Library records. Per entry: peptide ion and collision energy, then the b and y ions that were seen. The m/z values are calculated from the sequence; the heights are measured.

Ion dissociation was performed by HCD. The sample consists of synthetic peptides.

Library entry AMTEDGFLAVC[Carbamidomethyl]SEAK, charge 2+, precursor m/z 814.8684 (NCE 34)
147.113	196	y1
203.085	431	b2
218.150	221	y2
304.133	300	b3
434.225	276	y4
594.255	811	y5
693.324	521	y6
764.361	999	y7
877.445	787	y8
1024.513	288	y9
1081.535	554	y10
1196.562	577	y11
1325.604	172	y12
1426.652	262	y13

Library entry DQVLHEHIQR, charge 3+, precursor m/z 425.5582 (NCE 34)
175.119	320	y1
244.093	397	b2
277.164	88	y4 2+
303.178	229	y2
341.685	57	y5 2+
343.161	29	b3
410.215	999	y6 2+
416.262	366	y3
466.757	453	y7 2+
516.291	70	y8 2+
553.320	739	y4
682.363	872	y5
819.422	292	y6
932.506	45	y7

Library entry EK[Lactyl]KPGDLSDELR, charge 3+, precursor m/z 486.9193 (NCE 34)
175.119	262	y1
288.203	357	y2
310.156	17	y5 2+
330.166	46	b2
364.185	13	b6 2+
417.246	341	y3
501.249	37	y9 2+
532.273	478	y4
565.296	59	y10 2+
619.305	999	y5
727.362	30	b6
732.389	189	y6
840.446	8	b7
847.416	40	y7
904.437	50	y8
1001.490	111	y9

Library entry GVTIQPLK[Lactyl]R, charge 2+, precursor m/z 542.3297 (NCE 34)
157.097	125	b2
175.119	130	y1
258.145	250	b3
293.190	22	y4 2+
357.219	8	y5 2+
371.229	50	b4
375.235	48	y2
488.319	30	y3
585.372	999	y4
713.430	519	y5
826.515	179	y6
927.562	185	y7

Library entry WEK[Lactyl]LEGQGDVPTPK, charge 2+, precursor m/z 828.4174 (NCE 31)
147.113	98	y1
244.166	964	y2
316.129	314	b2
345.213	88	y3
421.224	14	y8 2+
442.266	929	y4
472.230	33	b7 2+
516.245	999	b3
541.334	420	y5
558.254	23	b9 2+
570.798	12	y11 2+
629.329	257	b4
656.314	4	b11 2+
656.361	38	y6
670.856	74	y12 2+
713.383	484	y7
735.378	11	y13 2+
758.372	69	b5
815.393	8	b6
841.441	97	y8
898.463	647	y9
943.452	27	b7
1000.473	17	b8
1027.505	749	y10
1115.500	15	b9
1140.589	589	y11
1214.569	36	b10
1340.706	194	y12
1412.669	14	b12
1469.748	51	y13